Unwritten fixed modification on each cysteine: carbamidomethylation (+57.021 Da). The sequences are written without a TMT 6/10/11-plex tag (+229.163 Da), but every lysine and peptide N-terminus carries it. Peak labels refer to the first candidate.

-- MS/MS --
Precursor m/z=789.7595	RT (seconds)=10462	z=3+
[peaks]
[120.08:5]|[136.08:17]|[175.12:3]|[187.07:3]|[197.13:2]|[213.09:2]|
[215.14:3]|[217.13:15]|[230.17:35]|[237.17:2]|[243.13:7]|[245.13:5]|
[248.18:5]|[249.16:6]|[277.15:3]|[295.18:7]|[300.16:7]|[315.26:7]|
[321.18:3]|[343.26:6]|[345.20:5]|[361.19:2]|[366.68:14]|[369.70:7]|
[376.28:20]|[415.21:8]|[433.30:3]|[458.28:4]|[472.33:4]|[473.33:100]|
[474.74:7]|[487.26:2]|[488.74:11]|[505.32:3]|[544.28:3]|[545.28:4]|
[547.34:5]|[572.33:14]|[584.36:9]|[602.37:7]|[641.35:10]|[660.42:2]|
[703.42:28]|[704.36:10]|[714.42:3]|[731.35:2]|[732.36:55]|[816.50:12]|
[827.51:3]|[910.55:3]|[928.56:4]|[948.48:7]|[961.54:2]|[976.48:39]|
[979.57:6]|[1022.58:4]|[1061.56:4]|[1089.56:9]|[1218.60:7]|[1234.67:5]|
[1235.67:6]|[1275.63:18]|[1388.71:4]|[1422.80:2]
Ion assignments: 376.28 y1, 473.33 y2, 237.17 y2++, 602.37 y3, 703.42 y4, 816.50 y5, 979.57 y6, 345.20 b1, 458.28 b2, 572.33 b3, 732.36 b4, 976.48 b6, 1089.56 b7, 1218.60 b8, 1275.63 b9, 1388.71 b10, 584.36 y3-H2O, 704.36 a4, 948.48 a6, 1061.56 a7, 187.07 EG internal, 197.13 IT-H2O internal, 215.14 IT internal, 217.13 PF-CO internal, 243.13 LE internal, 245.13 PF internal, 249.16 LY-CO internal, 277.15 LY internal, 300.16 LEG internal, 487.26 PFLE internal, 544.28 PFLEG internal, 120.08 imm. F, 136.08 imm. Y, 230.17 whole tag
Assignment: DLNCPFLEGLYITEPK
How sure: 99%
Modified residues: only the fixed ones
Chemical formula: C103[13C]8H173N21[15N]2O31S
Calculated monoisotopic mass: 2366.2598 Da
Mass error: -1.3 ppm
Share of listed intensity explained: 76%
Protein match: HAUS augmin-like complex subunit 7 (HAUS7, Q99871)
Measured neutral mass: 2366.257 Da
Stretches of unproven order: P5-F6

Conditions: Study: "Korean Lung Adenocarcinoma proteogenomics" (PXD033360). The sample originates from Homo sapiens. Experimental condition: material: lung tissue; clinical group: never-smoker lung adenocarcinoma without EGFR or ALK alteration; extract: tryptic peptides, high-pH reversed-phase fraction, global proteome; fraction: 23. The protease used was trypsin. The peptide ions were fragmented by HCD; the mass spectrometer was Q Exactive.